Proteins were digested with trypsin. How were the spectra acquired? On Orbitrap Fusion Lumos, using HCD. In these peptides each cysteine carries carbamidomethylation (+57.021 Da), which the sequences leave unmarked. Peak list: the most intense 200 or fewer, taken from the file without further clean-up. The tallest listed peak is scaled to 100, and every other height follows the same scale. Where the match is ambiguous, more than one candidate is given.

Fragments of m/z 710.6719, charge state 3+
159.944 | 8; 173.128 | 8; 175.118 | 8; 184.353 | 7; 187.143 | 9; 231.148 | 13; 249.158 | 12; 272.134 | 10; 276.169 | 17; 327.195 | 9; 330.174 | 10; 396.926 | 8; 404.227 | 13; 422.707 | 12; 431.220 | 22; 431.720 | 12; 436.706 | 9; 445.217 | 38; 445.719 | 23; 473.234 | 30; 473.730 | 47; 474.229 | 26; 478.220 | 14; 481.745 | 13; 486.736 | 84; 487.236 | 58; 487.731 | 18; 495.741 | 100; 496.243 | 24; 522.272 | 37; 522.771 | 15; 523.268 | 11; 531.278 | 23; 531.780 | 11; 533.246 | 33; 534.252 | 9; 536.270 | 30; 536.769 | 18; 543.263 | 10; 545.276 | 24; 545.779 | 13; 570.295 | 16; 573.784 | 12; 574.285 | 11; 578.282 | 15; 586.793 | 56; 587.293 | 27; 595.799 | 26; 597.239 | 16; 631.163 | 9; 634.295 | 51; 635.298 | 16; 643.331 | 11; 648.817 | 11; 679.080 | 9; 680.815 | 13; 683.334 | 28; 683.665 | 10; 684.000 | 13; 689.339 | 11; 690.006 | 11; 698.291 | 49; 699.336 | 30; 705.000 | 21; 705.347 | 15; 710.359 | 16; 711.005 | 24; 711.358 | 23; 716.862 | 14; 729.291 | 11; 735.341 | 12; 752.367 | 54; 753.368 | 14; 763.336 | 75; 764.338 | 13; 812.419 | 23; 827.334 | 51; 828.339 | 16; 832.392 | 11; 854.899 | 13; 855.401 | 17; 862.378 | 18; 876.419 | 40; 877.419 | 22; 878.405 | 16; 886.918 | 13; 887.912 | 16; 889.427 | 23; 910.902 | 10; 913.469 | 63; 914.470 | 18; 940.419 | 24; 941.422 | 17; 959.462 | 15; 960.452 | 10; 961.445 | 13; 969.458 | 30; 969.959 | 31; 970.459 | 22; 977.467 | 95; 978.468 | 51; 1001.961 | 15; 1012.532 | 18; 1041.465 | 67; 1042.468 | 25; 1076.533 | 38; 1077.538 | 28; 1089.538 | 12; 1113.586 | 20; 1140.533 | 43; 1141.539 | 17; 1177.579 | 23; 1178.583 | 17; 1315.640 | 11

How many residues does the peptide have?
The peptide has 18 residues.

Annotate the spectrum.
175.118: y1 | 597.239: y5 | 698.291: y6 | 827.334: y7 | 940.419: y8 | 1041.465: y9 | 1140.533: y10 | 276.169: b2 | 404.227: b3 | 752.367: b6 | 889.427: b7 | 445.217: b7++ | 495.741: b8++ | 1089.538: b9 | 545.276: b9++ | 595.799: b10++ | 716.862: b12++ | 533.246: y5-CH4SO | 634.295: y6-CH4SO | 763.336: y7-CH4SO | 876.419: y8-CH4SO | 977.467: y9-CH4SO | 1076.533: y10-CH4SO | 1177.579: y11-CH4SO | 680.815: y12-H2O++ | 735.341: b6-NH3 | 436.706: b7-NH3++ | 486.736: b8-H2O++ | 536.270: b9-H2O++ | 586.793: b10-H2O++ | 643.331: b11-H2O++ | 689.339: prec-CH4SO+++ | 705.000: prec-NH3+++ | 445.719: b7++ isotope | 487.236: b8-H2O++ isotope | 496.243: b8++ isotope | 534.252: y5-CH4SO isotope | 536.769: b9-H2O++ isotope | 545.779: b9++ isotope | 587.293: b10-H2O++ isotope | 635.298: y6-CH4SO isotope | 753.368: b6 isotope | 764.338: y7-CH4SO isotope | 828.339: y7 isotope | 877.419: y8-CH4SO isotope | 941.422: y8 isotope | 978.468: y9-CH4SO isotope | 1042.468: y9 isotope | 1077.538: y10-CH4SO isotope | 1141.539: y10 isotope | 1178.583: y11-CH4SO isotope

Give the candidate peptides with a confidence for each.
KFQYGQHTVTLETGM[Oxidation]M[Oxidation]AR [0.99]

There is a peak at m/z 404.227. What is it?
The m/z 404.227 peak is b3, meaning the first 3 residues (KFQ), charge 1+.